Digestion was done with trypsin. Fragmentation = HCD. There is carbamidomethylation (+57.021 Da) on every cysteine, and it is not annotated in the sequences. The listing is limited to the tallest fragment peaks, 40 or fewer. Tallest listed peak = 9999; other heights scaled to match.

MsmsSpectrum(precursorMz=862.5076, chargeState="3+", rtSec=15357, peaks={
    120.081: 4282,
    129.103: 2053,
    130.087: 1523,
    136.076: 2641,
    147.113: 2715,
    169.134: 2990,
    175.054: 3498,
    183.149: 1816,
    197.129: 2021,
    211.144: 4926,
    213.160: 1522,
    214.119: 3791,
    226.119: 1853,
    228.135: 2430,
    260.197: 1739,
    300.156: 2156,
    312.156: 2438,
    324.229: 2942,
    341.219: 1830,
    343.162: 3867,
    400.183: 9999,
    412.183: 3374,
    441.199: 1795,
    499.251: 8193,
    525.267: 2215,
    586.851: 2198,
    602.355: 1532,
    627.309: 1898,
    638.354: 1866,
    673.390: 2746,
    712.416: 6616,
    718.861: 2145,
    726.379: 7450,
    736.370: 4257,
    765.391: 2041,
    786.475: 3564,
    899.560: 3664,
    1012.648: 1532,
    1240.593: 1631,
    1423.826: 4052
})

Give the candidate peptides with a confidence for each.
  [Carbamyl]-GIEGVQVIPLIPGAGEIIIADNIIK - firm, 99%

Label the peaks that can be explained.
147.113,y1
260.197,y2
602.355,y5
673.390,y6
786.475,y7
899.560,y8
1012.648,y9
1423.826,y14
712.416,y14^2
214.119,b2
343.162,b3
400.183,b4
499.251,b5
627.309,b6
726.379,b7
129.103,y1-H2O
130.087,y1-NH3
183.149,internal IP-CO
211.144,internal IP
213.160,internal VI
226.119,internal PGA
228.135,internal VQ
300.156,internal IEG
324.229,internal IPL
341.219,internal QVI
412.183,internal PGAGE
525.267,internal PGAGEI

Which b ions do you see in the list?
b2, b3, b4, b5, b6 and b7.

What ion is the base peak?
The peak at m/z 400.183 belongs to b4, i.e. the first 4 residues (GIEG), charge 1+.

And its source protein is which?
ATP-binding cassette sub-family D member 3 (ABCD3, P28288), residues 417 to 441.

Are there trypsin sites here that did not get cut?
No.